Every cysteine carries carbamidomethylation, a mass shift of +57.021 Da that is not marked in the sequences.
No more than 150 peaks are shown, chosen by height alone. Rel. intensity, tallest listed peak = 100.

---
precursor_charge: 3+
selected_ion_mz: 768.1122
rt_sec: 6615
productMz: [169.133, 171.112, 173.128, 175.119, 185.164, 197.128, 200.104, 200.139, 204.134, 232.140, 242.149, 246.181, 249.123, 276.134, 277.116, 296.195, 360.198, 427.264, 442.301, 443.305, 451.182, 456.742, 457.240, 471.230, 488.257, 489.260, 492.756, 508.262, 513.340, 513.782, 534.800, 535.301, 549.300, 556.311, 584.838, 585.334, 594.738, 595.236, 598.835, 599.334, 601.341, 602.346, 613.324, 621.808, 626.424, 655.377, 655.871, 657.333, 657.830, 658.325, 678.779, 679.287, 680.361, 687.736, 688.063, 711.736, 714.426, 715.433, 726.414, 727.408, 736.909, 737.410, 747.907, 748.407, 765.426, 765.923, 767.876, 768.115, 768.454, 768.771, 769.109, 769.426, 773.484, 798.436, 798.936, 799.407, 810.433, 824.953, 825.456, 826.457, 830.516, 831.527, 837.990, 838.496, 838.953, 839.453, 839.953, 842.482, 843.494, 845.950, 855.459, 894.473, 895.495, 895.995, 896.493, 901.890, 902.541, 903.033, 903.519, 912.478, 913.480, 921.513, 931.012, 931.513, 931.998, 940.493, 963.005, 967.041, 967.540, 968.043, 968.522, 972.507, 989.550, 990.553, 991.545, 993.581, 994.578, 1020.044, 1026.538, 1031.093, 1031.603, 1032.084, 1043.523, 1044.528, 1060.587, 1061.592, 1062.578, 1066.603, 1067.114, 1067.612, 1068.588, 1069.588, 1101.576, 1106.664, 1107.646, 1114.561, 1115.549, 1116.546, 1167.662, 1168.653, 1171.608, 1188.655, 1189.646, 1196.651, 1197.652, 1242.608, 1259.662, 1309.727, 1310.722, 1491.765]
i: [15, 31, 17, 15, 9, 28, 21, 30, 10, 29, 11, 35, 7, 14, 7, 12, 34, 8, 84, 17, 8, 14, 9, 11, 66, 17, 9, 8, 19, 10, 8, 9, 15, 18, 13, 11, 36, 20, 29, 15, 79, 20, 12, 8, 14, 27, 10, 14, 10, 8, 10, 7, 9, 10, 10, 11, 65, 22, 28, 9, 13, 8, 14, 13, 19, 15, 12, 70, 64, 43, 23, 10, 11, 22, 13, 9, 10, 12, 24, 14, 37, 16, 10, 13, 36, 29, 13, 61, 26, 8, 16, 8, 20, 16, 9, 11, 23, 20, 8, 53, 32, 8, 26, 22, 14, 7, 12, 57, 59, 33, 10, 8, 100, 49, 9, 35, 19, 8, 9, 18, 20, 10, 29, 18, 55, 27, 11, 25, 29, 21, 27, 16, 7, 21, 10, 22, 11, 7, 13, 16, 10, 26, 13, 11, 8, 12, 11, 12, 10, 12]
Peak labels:
171.112: b2
173.128: y3(2+)
242.149: b3
246.181: y2
296.195: int. PVV
442.301: y4
443.305: y4+i
492.756: b9(2+)
513.340: y5
549.300: b10(2+)
598.835: b11(2+)
599.334: b11(2+)+i
626.424: y6
655.377: b12(2+)
736.909: b13(2+)
737.410: b13(2+)+i
765.426: b14(2+)
765.923: b14(2+)+i
773.484: y7
830.516: y8
837.990: y15(2+)
838.496: y15(2+)+i
838.953: b15(2+)
839.453: b15(2+)+i
839.953: b15(2+)+2i
895.495: b16(2+)
895.995: b16(2+)+i
896.493: b16(2+)+2i
931.012: b17(2+)
931.513: b17(2+)+i
967.041: y17(2+)
967.540: y17(2+)+i
968.043: y17(2+)+2i
993.581: y9
994.578: y9+i
1031.093: y18(2+)
1031.603: y18(2+)+i
1066.603: y19(2+)
1067.114: y19(2+)+i
1067.612: y19(2+)+2i
1106.664: y10
1196.651: b11
1197.652: b11+i
1309.727: b12
1310.722: b12+i
Proposed peptide: GIAKEEAERLVIYGFLAPVVK - 99%
Intensity explained: 33%; Protein match: FeS assembly protein SufD (BATR1942_14265, A0ABM5M137); Residues: 397-417; Organism: Bacillus atrophaeus; Residues the ladder does not order: G1-I2, A7-R9, V20-K21
Likely co-fragmented peptide: AGAKVEGIEGMAQAFQLIQQGR (3+), giving y1 175.119, b3 200.104, y2 232.140, y3 360.198, b5 427.264, y4 488.257, b6 556.311, y5 601.341, y6 714.426, b8 726.414, y7 842.482, b9 855.459, b10 912.478, y8 989.550, b11 1043.523, y9 1060.587, b12 1114.561, b13 1242.608

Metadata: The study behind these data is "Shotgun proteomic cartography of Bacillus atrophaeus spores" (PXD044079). The sample was sourced from Bacillus atrophaeus ATCC 9372. The sample: strain: ATCC 9372; material: spores; extract: SDS-PAGE single band, trypsin digest. Cleavage enzyme: trypsin. Measured on Q Exactive HF.